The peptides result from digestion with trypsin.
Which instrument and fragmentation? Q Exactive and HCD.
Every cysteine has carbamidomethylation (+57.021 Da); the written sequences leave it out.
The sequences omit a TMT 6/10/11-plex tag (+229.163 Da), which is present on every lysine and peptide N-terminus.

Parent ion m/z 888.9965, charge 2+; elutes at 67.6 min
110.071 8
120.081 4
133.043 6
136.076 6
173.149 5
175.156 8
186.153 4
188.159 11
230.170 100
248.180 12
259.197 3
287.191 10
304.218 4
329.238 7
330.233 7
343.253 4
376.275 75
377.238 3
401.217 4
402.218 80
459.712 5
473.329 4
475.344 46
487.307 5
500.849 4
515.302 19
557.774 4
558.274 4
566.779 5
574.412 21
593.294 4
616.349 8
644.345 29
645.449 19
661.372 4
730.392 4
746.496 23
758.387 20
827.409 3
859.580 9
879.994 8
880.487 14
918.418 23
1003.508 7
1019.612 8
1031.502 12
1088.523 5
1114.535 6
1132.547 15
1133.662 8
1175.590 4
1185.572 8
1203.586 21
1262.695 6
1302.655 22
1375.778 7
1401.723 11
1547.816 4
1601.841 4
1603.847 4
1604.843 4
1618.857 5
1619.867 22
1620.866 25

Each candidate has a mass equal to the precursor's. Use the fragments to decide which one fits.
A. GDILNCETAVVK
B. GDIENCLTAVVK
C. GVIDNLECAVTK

Option B. Matched b and y fragment ions: 15 for A, 21 for B and 3 for C.

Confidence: near certain
Annotation:
- y1+, 376.275
- y2+, 475.344
- y3+, 574.412
- y4+, 645.449
- y5+, 746.496
- y6+, 859.580
- y7+, 1019.612
- y8+, 1133.662
- y9+, 1262.695
- y10+, 1375.778
- b1+, 287.191
- b2+, 402.218
- b3+, 515.302
- b4+, 644.345
- b5+, 758.387
- b6+, 918.418
- b7+, 1031.502
- b8+, 1132.547
- b9+, 1203.586
- b10+, 1302.655
- b11+, 1401.723
- b8-H2O+, 1114.535
- b9-H2O+, 1185.572
- a1+, 259.197
- a3+, 487.307
- a4+, 616.349
- a5+, 730.392
- a7+, 1003.508
- a9+, 1175.590
- p-H2O++, 879.994
- p-NH3++, 880.487
- imm(C(cam)), 133.043
- tag ion, 230.170